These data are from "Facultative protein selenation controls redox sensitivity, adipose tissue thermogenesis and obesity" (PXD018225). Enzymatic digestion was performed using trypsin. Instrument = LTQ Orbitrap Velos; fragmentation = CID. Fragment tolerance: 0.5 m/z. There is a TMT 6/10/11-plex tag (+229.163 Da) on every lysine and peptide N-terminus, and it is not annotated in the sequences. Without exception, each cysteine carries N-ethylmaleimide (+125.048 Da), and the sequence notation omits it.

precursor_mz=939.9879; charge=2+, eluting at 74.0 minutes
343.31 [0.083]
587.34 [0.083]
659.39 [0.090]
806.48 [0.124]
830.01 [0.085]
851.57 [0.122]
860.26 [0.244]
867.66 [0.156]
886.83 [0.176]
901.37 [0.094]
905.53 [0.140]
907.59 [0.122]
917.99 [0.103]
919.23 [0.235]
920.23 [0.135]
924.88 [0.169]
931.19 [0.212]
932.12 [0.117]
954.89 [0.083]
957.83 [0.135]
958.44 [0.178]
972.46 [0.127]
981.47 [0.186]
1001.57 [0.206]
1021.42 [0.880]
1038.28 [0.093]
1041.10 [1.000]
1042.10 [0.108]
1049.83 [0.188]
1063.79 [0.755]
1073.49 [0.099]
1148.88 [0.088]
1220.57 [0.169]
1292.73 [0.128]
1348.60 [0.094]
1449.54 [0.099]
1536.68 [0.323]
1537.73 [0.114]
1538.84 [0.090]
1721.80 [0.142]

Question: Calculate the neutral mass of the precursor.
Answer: 1877.961 Da = 2 × (m/z − 1.00728).

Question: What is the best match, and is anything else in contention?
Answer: LSTQFTAANELACR (prob. 0.99)

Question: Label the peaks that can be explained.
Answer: 343.31 b1, 587.34 y4, 659.39 b4, 806.48 b5, 901.37 y7, 907.59 b6, 931.19 prec-H2O++, 972.46 y8, 1073.49 y9, 1220.57 y10, 1292.73 b10, 1348.60 y11, 1536.68 y13, 1537.73 y13 13C

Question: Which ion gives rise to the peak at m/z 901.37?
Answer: m/z 901.37 is identified as y7, representing the last 7 residues (ANELACR), charge 1+.